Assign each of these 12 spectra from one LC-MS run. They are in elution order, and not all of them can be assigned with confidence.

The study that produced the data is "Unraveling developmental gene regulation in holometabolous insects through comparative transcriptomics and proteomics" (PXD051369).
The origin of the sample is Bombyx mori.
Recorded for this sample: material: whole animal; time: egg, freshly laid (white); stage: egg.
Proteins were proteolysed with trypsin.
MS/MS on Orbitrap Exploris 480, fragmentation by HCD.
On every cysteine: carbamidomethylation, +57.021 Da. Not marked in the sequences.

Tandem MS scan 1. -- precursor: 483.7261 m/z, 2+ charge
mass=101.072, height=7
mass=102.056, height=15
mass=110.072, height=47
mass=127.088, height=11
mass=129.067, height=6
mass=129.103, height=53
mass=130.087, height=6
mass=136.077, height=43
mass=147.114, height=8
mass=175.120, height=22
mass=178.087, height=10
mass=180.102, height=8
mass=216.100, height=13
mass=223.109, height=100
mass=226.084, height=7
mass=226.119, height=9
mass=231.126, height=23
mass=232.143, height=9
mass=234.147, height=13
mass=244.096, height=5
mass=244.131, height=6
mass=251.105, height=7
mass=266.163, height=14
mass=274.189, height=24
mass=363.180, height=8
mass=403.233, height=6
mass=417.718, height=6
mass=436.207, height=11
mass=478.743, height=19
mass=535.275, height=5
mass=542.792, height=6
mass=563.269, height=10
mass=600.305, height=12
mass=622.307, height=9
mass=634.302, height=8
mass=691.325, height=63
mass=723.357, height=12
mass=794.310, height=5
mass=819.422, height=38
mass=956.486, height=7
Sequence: NETSVSDSK
Match confidence: 90%
Interpreted peaks:
m/z 102.056: imm E
m/z 129.103: y1-H2O
m/z 130.087: y1-NH3
m/z 147.114: y1
m/z 216.100: a2
m/z 226.084: b2-H2O
m/z 234.147: y2
m/z 244.096: b2
m/z 436.207: y4
m/z 535.275: y5
m/z 622.307: y6
m/z 723.357: y7

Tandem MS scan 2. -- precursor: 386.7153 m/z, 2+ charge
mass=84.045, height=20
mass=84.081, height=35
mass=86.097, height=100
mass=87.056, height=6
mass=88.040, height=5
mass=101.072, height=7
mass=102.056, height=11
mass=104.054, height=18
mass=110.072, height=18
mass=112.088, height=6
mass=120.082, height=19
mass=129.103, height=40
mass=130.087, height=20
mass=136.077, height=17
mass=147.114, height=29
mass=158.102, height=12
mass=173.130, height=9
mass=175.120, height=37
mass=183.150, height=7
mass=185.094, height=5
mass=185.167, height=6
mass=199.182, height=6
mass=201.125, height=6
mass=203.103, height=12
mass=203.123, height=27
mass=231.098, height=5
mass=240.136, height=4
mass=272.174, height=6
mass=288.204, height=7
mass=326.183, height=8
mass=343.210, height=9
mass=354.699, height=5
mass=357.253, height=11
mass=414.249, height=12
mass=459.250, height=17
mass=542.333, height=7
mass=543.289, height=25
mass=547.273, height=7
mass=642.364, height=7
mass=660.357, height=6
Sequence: none found

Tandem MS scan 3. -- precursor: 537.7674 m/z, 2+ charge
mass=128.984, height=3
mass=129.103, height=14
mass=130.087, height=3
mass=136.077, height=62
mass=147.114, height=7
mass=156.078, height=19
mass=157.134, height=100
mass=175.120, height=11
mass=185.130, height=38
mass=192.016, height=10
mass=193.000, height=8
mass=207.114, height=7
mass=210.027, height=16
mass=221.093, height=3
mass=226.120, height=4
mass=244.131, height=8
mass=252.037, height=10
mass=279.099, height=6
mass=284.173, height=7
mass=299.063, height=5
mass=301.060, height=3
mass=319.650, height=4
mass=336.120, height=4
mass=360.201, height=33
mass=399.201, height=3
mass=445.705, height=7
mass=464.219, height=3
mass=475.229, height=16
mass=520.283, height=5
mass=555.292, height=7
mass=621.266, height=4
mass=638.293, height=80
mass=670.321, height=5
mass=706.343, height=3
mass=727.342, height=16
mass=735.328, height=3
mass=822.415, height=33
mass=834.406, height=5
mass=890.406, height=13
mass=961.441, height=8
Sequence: IAYGDGVDKH
Match confidence: 99%
Interpreted peaks:
m/z 136.077: imm Y
m/z 156.078: y1
m/z 157.134: a2
m/z 185.130: b2
m/z 221.093: int YG
m/z 244.131: int DK
m/z 284.173: y2
m/z 336.120: int YGD
m/z 399.201: y3
m/z 445.705: y8++
m/z 555.292: y5
m/z 670.321: y6
m/z 727.342: y7
m/z 890.406: y8
m/z 961.441: y9

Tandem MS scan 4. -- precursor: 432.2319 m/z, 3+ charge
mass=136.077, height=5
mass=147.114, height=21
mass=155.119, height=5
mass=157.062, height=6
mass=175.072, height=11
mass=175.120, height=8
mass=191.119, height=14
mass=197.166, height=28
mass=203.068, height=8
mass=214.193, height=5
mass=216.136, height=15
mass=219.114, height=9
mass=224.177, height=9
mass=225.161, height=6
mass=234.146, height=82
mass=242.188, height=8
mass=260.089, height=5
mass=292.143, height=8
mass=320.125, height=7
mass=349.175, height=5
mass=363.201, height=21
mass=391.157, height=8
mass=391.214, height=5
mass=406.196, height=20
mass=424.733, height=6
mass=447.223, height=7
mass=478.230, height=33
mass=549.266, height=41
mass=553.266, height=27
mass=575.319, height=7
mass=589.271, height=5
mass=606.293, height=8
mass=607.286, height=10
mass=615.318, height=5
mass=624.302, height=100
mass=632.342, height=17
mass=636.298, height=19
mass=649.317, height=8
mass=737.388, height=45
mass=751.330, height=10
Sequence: (+26)-HGAVTDIKDQGK
Match confidence: 35%
Interpreted peaks:
m/z 147.114: y1
m/z 292.143: b3
m/z 391.214: b4
m/z 424.733: b8++
m/z 447.223: y4
m/z 575.319: y5
m/z 589.271: b6-H2O
m/z 607.286: b6

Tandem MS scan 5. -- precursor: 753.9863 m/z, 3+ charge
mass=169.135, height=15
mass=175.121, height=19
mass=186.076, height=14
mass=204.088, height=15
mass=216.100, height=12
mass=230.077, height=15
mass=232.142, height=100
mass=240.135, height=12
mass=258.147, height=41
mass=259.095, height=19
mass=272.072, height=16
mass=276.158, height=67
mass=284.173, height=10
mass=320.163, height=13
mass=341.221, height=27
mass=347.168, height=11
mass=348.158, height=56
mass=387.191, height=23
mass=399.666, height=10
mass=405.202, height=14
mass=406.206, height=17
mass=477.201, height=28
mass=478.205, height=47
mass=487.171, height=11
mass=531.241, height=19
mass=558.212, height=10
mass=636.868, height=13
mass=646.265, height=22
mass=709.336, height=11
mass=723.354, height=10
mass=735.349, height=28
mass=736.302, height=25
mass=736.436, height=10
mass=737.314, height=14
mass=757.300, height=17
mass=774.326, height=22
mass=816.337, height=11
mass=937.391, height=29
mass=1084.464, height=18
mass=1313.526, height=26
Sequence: QCSQQTTLNN(deam)FYQDSCHK
Match confidence: 45%
Alternative assignments: QCSQQTTLN(deam)NFYQDSCHK (confidence 45%)
The site of the modification is ambiguous.
Interpreted peaks, assuming the first:
m/z 272.072: b2-NH3
m/z 284.173: y2
m/z 487.171: b4-NH3
m/z 531.241: y4
m/z 646.265: y5
m/z 757.300: y6-NH3
m/z 774.326: y6
m/z 816.337: b7-H2O
m/z 937.391: y7
m/z 1084.464: y8
m/z 1313.526: y10

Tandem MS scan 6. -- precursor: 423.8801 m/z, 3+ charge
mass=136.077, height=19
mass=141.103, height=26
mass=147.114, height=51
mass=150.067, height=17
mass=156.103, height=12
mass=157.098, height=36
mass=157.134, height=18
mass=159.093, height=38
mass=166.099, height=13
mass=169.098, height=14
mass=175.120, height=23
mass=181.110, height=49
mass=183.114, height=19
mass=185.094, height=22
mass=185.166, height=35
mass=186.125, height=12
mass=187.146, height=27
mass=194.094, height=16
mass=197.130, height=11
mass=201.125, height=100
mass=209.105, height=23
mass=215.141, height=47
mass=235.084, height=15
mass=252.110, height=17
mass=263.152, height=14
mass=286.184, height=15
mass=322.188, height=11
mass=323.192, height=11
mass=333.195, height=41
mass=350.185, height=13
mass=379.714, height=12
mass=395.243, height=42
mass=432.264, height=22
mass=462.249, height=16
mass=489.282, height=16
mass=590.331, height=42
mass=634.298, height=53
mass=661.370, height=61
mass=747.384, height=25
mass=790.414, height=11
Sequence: DINHGDSVVWK
Match confidence: 55%
Interpreted peaks:
m/z 147.114: y1
m/z 159.093: imm W
m/z 201.125: a2
m/z 333.195: y2
m/z 432.264: y3
m/z 790.414: y7

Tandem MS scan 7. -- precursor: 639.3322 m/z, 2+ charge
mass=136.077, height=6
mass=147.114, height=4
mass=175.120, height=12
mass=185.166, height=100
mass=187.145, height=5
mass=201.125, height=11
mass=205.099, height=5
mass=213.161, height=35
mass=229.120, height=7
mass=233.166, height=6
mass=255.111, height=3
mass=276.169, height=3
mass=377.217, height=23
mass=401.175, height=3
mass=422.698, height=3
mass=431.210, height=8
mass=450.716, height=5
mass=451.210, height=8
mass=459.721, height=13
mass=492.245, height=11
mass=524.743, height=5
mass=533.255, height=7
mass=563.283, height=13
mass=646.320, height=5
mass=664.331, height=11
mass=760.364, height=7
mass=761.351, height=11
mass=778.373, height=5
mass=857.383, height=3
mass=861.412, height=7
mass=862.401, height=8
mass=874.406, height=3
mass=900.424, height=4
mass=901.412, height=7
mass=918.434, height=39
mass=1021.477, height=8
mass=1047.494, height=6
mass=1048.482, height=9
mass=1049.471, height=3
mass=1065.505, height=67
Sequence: VIFGT(-h2o)NTADTTR
Match confidence: 85%
Interpreted peaks:
m/z 175.120: y1
m/z 185.166: a2
m/z 205.099: int FG
m/z 213.161: b2
m/z 255.111: int GT(-h2o)N
m/z 276.169: y2
m/z 377.217: y3
m/z 422.698: y8-NH3++
m/z 431.210: y8++
m/z 450.716: y9-H2O++
m/z 451.210: y9-NH3++
m/z 459.721: y9++
m/z 492.245: y4
m/z 524.743: y10-NH3++
m/z 533.255: y10++
m/z 563.283: y5
m/z 646.320: y6-H2O
m/z 664.331: y6
m/z 760.364: y7-H2O
m/z 761.351: y7-NH3
m/z 778.373: y7
m/z 861.412: y8
m/z 900.424: y9-H2O
m/z 901.412: y9-NH3
m/z 918.434: y9
m/z 1047.494: y10-H2O
m/z 1048.482: y10-NH3
m/z 1065.505: y10

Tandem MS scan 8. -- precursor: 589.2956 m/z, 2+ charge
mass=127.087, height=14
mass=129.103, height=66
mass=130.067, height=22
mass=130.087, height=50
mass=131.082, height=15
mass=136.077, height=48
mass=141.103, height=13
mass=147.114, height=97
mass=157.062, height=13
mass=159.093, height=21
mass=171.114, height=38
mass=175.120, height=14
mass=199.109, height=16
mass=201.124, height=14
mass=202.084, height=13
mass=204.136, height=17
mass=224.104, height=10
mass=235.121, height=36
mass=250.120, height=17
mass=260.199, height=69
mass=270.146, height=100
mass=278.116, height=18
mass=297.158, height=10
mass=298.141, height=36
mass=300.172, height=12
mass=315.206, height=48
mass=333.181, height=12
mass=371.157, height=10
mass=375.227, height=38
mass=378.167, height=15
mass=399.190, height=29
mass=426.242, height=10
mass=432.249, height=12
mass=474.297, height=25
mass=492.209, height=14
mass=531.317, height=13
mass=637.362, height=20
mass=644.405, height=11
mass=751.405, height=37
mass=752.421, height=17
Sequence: SN(-nh3)LENYVDIK
Match confidence: 35%
Alternative assignments: SNLEN(-nh3)YVDIK (confidence 5%)
The site of the modification is ambiguous.
Interpreted peaks, assuming the first:
m/z 129.103: y1-H2O
m/z 130.087: y1-NH3
m/z 136.077: imm Y
m/z 147.114: y1
m/z 157.062: a2
m/z 250.120: int NY-CO
m/z 260.199: y2
m/z 270.146: a3
m/z 278.116: int NY
m/z 298.141: b3
m/z 375.227: y3
m/z 378.167: int YVD
m/z 474.297: y4
m/z 637.362: y5
m/z 751.405: y6

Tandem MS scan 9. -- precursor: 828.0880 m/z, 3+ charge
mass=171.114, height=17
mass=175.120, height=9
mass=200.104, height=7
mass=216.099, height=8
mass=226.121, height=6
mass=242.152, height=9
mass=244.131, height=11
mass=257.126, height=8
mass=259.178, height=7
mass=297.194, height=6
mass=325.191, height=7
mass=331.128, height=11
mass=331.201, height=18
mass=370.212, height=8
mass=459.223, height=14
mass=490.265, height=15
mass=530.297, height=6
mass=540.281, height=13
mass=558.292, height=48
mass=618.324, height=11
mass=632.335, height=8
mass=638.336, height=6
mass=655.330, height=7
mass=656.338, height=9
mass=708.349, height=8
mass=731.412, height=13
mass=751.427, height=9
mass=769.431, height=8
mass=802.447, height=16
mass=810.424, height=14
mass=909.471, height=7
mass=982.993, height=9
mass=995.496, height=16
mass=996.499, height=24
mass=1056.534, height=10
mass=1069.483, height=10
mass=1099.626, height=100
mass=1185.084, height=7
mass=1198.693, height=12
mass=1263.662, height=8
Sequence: LGAQFGITRDEVDNYALQSQQK with an M+1 precursor
Match confidence: 90%
Interpreted peaks:
m/z 171.114: b2
m/z 242.152: b3
m/z 257.126: int GAQ
m/z 370.212: b4
m/z 490.265: y4
m/z 540.281: y9++
m/z 618.324: y5
m/z 731.412: y6
m/z 802.447: y7
m/z 982.993: y17++
m/z 996.499: b18++
m/z 1056.534: y18++

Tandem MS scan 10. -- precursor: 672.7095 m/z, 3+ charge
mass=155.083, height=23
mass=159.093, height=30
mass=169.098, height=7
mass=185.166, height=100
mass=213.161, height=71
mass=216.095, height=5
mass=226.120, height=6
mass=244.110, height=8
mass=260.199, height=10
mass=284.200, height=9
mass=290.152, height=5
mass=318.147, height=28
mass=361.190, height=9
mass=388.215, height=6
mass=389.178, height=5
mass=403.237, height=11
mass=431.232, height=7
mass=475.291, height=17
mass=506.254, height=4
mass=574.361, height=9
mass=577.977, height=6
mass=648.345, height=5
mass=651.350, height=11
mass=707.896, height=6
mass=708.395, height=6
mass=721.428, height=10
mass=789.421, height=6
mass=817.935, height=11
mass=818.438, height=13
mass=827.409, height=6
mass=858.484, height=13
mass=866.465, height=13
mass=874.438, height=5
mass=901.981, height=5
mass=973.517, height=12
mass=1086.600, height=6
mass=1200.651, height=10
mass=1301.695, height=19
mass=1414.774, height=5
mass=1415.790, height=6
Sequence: VIAPGYITNLDHFVSQLK with an M+1 precursor
Match confidence: 99%
Interpreted peaks:
m/z 155.083: int PG
m/z 169.098: int AP
m/z 185.166: a2
m/z 213.161: b2
m/z 226.120: int APG
m/z 260.199: y2
m/z 284.200: b3
m/z 318.147: int PGY
m/z 431.232: int PGYI
m/z 475.291: y4
m/z 574.361: y5
m/z 577.977: y15+++
m/z 651.350: y11++
m/z 707.896: y12++
m/z 708.395: y12++ 13C
m/z 721.428: y6
m/z 789.421: y13++
m/z 817.935: y14++
m/z 818.438: y14++ 13C
m/z 858.484: y7
m/z 866.465: y15++
m/z 901.981: y16++
m/z 973.517: y8
m/z 1086.600: y9
m/z 1200.651: y10
m/z 1301.695: y11
m/z 1414.774: y12

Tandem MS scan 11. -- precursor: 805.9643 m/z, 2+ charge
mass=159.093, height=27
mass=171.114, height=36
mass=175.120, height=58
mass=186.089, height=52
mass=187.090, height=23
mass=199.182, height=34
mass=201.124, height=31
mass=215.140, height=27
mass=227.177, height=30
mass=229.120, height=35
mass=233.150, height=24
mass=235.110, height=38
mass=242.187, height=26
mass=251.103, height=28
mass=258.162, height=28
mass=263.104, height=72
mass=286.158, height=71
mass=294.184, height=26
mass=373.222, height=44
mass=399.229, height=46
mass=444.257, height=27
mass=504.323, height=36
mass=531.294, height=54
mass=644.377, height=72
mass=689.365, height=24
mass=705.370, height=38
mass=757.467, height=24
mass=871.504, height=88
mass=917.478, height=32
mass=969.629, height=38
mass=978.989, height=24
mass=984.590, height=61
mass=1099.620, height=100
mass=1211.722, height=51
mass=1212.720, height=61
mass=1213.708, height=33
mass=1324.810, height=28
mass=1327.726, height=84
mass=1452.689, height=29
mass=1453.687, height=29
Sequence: GLIDLDINILSAPTR
Match confidence: 99%
Interpreted peaks:
m/z 171.114: b2
m/z 175.120: y1
m/z 199.182: int LI-CO
m/z 201.124: int LS
m/z 227.177: int LI
m/z 229.120: int ID
m/z 373.222: y3
m/z 399.229: b4
m/z 444.257: y4
m/z 531.294: y5
m/z 644.377: y6
m/z 757.467: y7
m/z 871.504: y8
m/z 984.590: y9
m/z 1099.620: y10
m/z 1327.726: y12

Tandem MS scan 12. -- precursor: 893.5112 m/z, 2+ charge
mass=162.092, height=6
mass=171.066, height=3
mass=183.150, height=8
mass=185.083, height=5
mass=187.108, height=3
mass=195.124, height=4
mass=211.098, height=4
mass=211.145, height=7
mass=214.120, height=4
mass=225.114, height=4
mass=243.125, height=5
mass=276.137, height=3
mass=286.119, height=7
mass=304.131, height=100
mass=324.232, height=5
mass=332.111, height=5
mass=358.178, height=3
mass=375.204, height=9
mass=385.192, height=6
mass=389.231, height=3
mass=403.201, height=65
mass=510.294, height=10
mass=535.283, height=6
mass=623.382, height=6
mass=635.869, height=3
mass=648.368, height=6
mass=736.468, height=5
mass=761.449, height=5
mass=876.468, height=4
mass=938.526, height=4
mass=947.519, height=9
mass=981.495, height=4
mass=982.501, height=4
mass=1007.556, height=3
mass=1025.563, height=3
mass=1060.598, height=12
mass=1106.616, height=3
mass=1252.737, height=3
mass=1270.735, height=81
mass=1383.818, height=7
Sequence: (ac)-FNVIPILADILSDSVK
Match confidence: 85%
Interpreted peaks:
m/z 162.092: a1
m/z 183.150: int IP-CO
m/z 187.108: int SV
m/z 211.145: int IP
m/z 214.120: int NV
m/z 276.137: a2
m/z 286.119: b2-H2O
m/z 304.131: b2
m/z 324.232: int IPI
m/z 375.204: a3
m/z 385.192: b3-H2O
m/z 403.201: b3
m/z 510.294: int PILAD
m/z 535.283: y5
m/z 623.382: int PILADI
m/z 635.869: y12++
m/z 648.368: y6
m/z 761.449: y7
m/z 876.468: y8
m/z 947.519: y9
m/z 1007.556: b9-H2O
m/z 1025.563: b9
m/z 1060.598: y10
m/z 1252.737: y12-H2O
m/z 1270.735: y12
m/z 1383.818: y13